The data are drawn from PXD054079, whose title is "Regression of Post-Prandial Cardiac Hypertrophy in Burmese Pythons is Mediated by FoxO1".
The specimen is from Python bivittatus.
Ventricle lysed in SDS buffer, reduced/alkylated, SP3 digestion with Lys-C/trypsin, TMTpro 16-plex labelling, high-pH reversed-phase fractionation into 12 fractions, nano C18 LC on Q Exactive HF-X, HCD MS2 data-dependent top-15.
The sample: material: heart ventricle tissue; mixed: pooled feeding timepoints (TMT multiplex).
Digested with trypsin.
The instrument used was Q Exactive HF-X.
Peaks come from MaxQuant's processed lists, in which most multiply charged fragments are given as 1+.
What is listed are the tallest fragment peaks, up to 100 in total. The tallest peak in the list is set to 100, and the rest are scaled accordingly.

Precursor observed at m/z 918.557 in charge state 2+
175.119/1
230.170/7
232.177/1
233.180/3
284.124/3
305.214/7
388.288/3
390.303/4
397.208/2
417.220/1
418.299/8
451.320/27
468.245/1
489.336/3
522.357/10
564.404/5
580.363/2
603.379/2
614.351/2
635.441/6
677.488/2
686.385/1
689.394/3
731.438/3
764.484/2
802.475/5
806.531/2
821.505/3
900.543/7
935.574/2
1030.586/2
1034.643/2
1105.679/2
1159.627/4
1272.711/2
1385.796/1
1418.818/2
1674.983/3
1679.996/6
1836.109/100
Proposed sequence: [+304.2071]-IANQAVEEILK[+304.2071]
Match confidence: 0.99
Formula: C70[13C]14H144N16[15N]4O24; Monoisotopic mass: 1835.1013 Da; Share of listed intensity explained: 74%; Cleavages seen: 10 of 10; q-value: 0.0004; Precursor neutral mass: 1835.099 Da
Annotated peaks: 1836.109 parent, 451.320 y1, 418.299 b1, 305.214 intact tag, 802.475 b5, 564.404 y2, 1159.627 b8, 390.303 a1, 731.438 b4, 489.336 b2, 603.379 b3, 1272.711 b9, 935.574 y5, 1030.586 b7, 677.488 y3, 806.531 y4, 1105.679 y7, 1034.643 y6, 1418.818 y10, 1385.796 b10